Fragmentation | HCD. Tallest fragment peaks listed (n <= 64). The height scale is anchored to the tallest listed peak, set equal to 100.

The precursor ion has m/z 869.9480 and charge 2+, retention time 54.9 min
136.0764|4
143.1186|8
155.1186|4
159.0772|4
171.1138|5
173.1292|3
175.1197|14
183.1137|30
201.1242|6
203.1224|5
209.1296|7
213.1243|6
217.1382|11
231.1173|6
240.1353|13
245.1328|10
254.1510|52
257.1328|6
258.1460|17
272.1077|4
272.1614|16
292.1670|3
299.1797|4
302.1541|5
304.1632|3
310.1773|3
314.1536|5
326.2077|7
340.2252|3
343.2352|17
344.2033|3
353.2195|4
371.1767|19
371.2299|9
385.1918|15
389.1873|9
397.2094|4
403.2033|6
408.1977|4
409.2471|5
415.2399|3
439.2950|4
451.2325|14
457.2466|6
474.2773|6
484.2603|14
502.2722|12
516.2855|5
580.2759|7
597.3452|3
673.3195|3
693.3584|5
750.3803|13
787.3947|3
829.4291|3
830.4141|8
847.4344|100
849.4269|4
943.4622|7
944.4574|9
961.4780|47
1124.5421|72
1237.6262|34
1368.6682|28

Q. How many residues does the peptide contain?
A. 15 amino acid residues.

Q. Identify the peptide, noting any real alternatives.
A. LSAVMLYNPGLEFER, firm, 99%

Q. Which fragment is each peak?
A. 136.0764 is Y immonium | 143.1186 is internal-AV-CO | 159.0772 is internal-SA | 171.1138 is internal-AV | 173.1292 is a2+ | 175.1197 is y1+ | 183.1137 is b2-H2O+ | 201.1242 is b2+ | 203.1224 is internal-VM-CO | 217.1382 is internal-ML-CO | 231.1173 is internal-VM | 240.1353 is internal-SAV-H2O | 245.1328 is internal-ML | 254.1510 is b3-H2O+ | 258.1460 is internal-SAV | 272.1614 is b3+ | 302.1541 is internal-AVM | 304.1632 is y2+ | 343.2352 is a4+ | 344.2033 is internal-VML | 353.2195 is b4-H2O+ | 371.2299 is b4+ | 389.1873 is internal-SAVM | 397.2094 is internal-PGLE | 408.1977 is internal-MLY | 415.2399 is internal-AVML | 451.2325 is y3+ | 474.2773 is a5+ | 484.2603 is b5-H2O+ | 502.2722 is b5+ | 580.2759 is y4+ | 597.3452 is b6-H2O+ | 673.3195 is internal-PGLEFE | 693.3584 is y5+ | 750.3803 is y6+ | 829.4291 is y7-H2O+ | 830.4141 is y7-NH3+ | 847.4344 is y7+ | 943.4622 is y8-H2O+ | 944.4574 is y8-NH3+ | 961.4780 is y8+ | 1124.5421 is y9+ | 1237.6262 is y10+ | 1368.6682 is y11+